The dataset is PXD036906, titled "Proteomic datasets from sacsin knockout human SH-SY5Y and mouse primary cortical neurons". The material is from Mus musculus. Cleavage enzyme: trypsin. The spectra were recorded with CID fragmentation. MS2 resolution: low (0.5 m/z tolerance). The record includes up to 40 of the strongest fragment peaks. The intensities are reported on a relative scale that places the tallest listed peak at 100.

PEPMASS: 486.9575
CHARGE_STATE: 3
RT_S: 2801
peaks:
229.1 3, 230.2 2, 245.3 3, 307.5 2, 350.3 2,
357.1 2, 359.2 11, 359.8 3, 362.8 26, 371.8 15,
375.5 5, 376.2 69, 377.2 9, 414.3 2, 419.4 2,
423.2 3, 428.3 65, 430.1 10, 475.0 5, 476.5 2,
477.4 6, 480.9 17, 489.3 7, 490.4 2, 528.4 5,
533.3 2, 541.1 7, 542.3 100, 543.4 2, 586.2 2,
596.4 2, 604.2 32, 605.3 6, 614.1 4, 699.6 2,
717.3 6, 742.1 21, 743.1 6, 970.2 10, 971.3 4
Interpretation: [TMT6plex]-AEPSQLDIK[TMT6plex]
Probability: 99%
Modifications: a TMT 6/10/11-plex tag on the N-terminus and a TMT 6/10/11-plex tag on K9 | Elemental formula: C59[13C]8H113N13[15N]2O20 | Monoisotopic mass: 1457.8495 Da | Precursor mass error: +0.8 ppm | Cleavages seen: 6 of 8 | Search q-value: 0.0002 | Stretches of unproven order: A1-E2, P3-S4
Peak assignments: 245.3: y2++; 359.2: y4++ or y1-NH3; 362.8: b5-H2O++; 371.8: b5++; 376.2: y1; 377.2: y1 isotope; 414.3: y5-H2O++; 423.2: y5++; 428.3: b6++; 430.1: b2; 480.9: precursor-H2O+++; 489.3: y2; 490.4: y2 isotope; 542.3: b8++; 604.2: y3; 605.3: y3 isotope; 614.1: b4; 717.3: y4; 742.1: b5; 743.1: b5 isotope; 970.2: b7; 971.3: b7 isotope